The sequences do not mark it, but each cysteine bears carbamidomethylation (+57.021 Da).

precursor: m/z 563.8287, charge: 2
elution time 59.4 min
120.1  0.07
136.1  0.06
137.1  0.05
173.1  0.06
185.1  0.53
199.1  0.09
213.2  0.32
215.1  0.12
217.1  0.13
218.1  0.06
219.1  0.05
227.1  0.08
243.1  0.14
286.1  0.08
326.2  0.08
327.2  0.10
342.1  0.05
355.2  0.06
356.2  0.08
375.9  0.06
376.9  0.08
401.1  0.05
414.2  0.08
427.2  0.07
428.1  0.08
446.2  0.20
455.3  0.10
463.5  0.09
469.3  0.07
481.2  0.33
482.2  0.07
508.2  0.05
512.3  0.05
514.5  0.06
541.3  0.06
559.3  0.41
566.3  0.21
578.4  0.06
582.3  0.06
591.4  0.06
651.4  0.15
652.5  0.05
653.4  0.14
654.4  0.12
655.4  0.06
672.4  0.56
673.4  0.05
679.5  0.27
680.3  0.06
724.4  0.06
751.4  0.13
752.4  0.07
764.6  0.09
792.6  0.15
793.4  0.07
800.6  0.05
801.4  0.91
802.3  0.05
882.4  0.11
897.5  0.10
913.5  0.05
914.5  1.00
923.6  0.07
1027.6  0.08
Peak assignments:
- y7, 914.5
- y6, 801.4
- y5, 672.4
- y1, 185.1
- y4, 559.3
- b2, 213.2
- y3, 446.2
- y7-NH3, 897.5
- b4, 455.3
- y3-H2O, 428.1
- y8, 1027.6
- b3, 326.2
- y2, 286.1
- y4-H2O, 541.3
- y8 2+, 514.5
- y5 isotope, 673.4
- y6 isotope, 802.3
Sequence: VLIEILCTR[Label:13C(6)15N(4)] - 99%
PTMs: a heavy SILAC label on R9; Formula: C43[13C]6H89N9[15N]4O14S; Monoisotopic mass: 1125.6455 Da; Precursor mass error: -2.4 ppm; Explained intensity: 52%; Bonds covered: 8 of 8; Source protein: Annexin A7 (ANXA7, P20073); Position in protein: 279-287; Taxon: Homo sapiens; Measured neutral mass: 1125.643 Da

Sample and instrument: The sample under study is from Homo sapiens. Protein cleavage by trypsin. MS instrument: Orbitrap Ascend | fragmentation: HCD. MS2 resolution: low (0.5 m/z tolerance).